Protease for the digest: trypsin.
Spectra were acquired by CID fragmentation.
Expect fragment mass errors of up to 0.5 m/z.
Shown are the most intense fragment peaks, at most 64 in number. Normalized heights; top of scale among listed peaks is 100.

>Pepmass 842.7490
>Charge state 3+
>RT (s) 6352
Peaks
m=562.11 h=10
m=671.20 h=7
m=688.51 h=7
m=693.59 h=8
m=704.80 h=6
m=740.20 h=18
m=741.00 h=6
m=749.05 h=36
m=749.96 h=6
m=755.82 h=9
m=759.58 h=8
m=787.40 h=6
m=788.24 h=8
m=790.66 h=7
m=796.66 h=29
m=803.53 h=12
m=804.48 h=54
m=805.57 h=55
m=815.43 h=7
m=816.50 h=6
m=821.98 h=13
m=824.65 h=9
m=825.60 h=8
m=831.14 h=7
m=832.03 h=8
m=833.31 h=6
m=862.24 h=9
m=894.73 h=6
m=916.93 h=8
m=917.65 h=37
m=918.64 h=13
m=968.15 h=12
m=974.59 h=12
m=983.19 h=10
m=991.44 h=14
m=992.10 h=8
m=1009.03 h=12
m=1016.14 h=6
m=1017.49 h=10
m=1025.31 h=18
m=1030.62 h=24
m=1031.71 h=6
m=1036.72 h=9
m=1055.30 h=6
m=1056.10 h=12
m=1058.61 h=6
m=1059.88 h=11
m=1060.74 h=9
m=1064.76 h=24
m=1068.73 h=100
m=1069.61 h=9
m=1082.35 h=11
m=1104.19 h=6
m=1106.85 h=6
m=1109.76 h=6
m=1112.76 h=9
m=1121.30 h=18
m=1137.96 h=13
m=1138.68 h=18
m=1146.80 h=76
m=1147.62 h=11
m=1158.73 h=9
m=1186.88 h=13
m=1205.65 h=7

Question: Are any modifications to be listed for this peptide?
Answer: Yes. Modification entry: a heavy SILAC label on K21.

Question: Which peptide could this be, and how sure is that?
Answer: SFGVSNFNHSQYQLLNQYIMK[+8.0142]
Conf.: very high, 99%
Competing matches: none in contention

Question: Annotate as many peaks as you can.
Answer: 804.48 (y6), 917.65 (y7), 1030.62 (y8), 1158.73 (y9), 894.73 (y14²⁺), 968.15 (y15²⁺), 1025.31 (y16²⁺), 1068.73 (y17²⁺), 1146.80 (y19²⁺), 1205.65 (b11), 749.05 (b13²⁺), 805.57 (b14²⁺), 862.24 (b15²⁺), 983.19 (b17²⁺), 1064.76 (b18²⁺), 1121.30 (b19²⁺), 1186.88 (b20²⁺), 787.40 (y6-NH3), 796.66 (b14-H2O²⁺), 918.64 (y7 isotope), 1031.71 (y8 isotope)

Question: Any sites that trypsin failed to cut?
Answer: No, none.

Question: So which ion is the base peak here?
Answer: mz=1068.73; ion=y17²⁺; description=the last 17 residues (SNFNHSQYQLLNQYIMK), charge 2+

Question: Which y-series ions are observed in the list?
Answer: y6, y7, y8, y9, y14, y15, y16, y17 and y19.

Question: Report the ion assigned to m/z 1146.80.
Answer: The signal at m/z 1146.80 corresponds to y19²⁺, namely the last 19 residues (GVSNFNHSQYQLLNQYIMK), charge 2+.